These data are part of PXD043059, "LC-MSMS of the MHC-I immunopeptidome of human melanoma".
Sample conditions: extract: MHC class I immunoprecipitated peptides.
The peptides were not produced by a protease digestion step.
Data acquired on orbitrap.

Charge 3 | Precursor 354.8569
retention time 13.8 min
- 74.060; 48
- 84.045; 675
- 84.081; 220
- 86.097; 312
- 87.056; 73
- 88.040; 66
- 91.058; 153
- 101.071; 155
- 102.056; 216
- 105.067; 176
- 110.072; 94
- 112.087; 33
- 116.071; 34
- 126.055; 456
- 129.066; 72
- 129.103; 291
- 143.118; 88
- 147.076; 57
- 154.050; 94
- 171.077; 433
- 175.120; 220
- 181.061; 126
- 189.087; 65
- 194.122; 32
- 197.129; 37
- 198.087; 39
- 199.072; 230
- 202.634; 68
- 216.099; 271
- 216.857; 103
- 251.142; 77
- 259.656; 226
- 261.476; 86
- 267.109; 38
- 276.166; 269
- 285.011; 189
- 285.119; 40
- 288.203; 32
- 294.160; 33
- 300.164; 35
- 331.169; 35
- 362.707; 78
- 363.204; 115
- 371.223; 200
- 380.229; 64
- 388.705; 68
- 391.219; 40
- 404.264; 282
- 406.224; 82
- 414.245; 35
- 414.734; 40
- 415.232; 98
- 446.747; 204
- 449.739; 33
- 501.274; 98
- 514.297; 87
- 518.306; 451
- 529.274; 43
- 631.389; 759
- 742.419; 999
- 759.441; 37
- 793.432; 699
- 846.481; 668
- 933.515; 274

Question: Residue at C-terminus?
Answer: That is arginine (R).

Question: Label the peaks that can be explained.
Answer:
immonium T: 74.060
immonium E-H2O: 84.045
immonium K-NH3: 84.081
immonium L/I: 86.097
immonium N: 87.056
immonium Q: 101.071
a1: 102.056
immonium R-NH3: 112.087
y1: 175.120
a2: 189.087
y3-NH3++: 194.122
int. SQ-H2O: 198.087
b2-H2O: 199.072
y3++: 202.634
int. SQ: 216.099
y4-NH3++: 251.142
y4++: 259.656
y2: 276.166
y6-H2O++: 371.223
y6++: 380.229
y3: 404.264
y7-H2O++: 414.734
y7-NH3++: 415.232
y4-NH3: 501.274
y4: 518.306
y5: 631.389
y6-NH3: 742.419
y6: 759.441
y7: 846.481
y8: 933.515

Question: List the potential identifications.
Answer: ESSQLNKTR
Reliability: very high

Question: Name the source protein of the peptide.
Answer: G2 and S phase-expressed protein 1 (GTSE1, Q9NYZ3), residues 439 to 447.

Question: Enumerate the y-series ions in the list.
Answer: y1, y2, y3, y4, y5, y6, y7 and y8.

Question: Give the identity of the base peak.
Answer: m/z 742.419 corresponds to y6-NH3, i.e. the last 6 residues (QLNKTR), charge 1+ after loss of ammonia.